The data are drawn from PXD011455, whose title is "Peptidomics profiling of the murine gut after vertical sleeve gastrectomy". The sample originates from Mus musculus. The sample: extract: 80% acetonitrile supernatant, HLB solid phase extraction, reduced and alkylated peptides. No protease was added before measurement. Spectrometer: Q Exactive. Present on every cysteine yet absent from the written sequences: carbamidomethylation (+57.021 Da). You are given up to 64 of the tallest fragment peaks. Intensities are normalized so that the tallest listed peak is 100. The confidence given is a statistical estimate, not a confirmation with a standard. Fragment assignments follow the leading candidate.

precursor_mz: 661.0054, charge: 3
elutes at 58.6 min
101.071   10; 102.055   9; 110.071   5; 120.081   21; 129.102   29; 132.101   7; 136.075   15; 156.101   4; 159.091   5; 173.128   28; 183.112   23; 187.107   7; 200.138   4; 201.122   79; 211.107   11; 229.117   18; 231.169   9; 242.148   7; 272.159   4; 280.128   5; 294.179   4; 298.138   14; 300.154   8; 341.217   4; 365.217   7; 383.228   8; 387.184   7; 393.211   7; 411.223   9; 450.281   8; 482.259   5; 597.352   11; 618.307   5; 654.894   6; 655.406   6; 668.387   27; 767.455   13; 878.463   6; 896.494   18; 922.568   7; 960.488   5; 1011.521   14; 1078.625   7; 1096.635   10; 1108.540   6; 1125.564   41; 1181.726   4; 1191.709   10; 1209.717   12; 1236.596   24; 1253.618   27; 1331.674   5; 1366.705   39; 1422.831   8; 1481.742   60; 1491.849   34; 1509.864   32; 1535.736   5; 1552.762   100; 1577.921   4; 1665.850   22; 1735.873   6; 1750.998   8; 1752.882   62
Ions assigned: 294.179 y2+ | 450.281 y3+ | 597.352 y4+ | 668.387 y5+ | 767.455 y6+ | 896.494 y7+ | 1011.521 y8+ | 1125.564 y9+ | 1253.618 y10+ | 1366.705 y11+ | 1481.742 y12+ | 1552.762 y13+ | 1665.850 y14+ | 1752.882 y15+ | 229.117 b2+ | 1108.540 y9-NH3+ | 1236.596 y10-NH3+ | 618.307 y10-H2O++ | 1535.736 y13-NH3+ | 211.107 b2-H2O+ | 298.138 b3-H2O+ | 411.223 b4-H2O+ | 482.259 b5-H2O+ | 102.055 a1+ | 201.122 a2+ | 187.107 internal-VS | 242.148 internal-LQ | 272.159 internal-SLA | 300.154 internal-LAD | 387.184 internal-SLAD | 101.071 immonium Q | 120.081 immonium F
Proposed peptide: EVSLADLQNDEVAFRKF (99%)
PTMs: none
Calculated monoisotopic mass: 1979.9953 Da
Bond coverage: 14 of 16
Protein match: Small ribosomal subunit protein eS1 (Rps3a, P97351)
Organism: Mus musculus
Measured neutral mass: 1979.994 Da